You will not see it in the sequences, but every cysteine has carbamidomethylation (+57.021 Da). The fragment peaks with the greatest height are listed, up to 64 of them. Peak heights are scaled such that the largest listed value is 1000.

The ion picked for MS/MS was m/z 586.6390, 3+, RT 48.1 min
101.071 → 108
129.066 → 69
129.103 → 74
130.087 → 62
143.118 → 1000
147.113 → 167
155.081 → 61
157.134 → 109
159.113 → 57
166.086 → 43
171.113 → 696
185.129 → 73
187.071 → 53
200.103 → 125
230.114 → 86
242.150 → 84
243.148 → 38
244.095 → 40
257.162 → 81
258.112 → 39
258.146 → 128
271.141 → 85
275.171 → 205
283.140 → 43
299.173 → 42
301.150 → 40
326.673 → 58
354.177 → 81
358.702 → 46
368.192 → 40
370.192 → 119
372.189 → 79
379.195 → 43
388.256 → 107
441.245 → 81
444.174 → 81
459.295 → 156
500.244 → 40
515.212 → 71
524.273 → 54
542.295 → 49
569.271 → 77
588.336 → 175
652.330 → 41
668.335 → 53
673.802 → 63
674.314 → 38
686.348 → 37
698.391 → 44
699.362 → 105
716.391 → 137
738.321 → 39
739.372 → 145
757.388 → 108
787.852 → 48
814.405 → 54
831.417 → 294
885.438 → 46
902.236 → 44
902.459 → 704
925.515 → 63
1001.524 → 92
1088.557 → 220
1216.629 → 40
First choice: AVAGAATQSVADQEAIQK
Reliability: 0.99
Calculated monoisotopic mass: 1756.8955 Da
Precursor error: -0.2 ppm
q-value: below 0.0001
Species: Bacteroides intestinalis
Measured neutral mass: 1756.895 Da
Residues the ladder does not order: A1-V2
Annotated peaks: 147.113 is y1 +K, 275.171 is y2 +Q, 388.256 is y3 +I, 459.295 is y4 +A, 588.336 is y5 +E, 716.391 is y6 +Q, 358.702 is y6^2+, 831.417 is y7 +D, 902.459 is y8 +A, 1001.524 is y9 +V, 1088.557 is y10 +S, 1216.629 is y11 +Q, 171.113 is b2 +AV, 242.150 is b3 +A, 299.173 is b4 +G, 441.245 is b6 +AA, 542.295 is b7 +T, 757.388 is b9 +QS, 129.103 is y1-H2O, 130.087 is y1-NH3, 257.162 is y2-H2O, 258.146 is y2-NH3, 698.391 is y6-H2O, 699.362 is y6-NH3, 814.405 is y7-NH3, 885.438 is y8-NH3, 686.348 is y13-NH3^2+, 739.372 is b9-H2O, 143.118 is a2, 129.066 is AG internal, 157.134 is AI-CO internal, 185.129 is AI internal, 187.071 is AD internal, 200.103 is AGA internal, 230.114 is TQ internal, 244.095 is DQ internal, 271.141 is AGAA internal, 283.140 is ATQ-H2O internal, 301.150 is ATQ internal, 372.189 is AATQ internal, 444.174 is ADQE internal, 101.071 is Q immonium

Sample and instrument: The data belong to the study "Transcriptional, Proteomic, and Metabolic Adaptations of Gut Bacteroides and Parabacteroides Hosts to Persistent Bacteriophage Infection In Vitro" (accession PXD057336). Proteolysis: trypsin. Instrument: Orbitrap Exploris 480; fragmentation: HCD.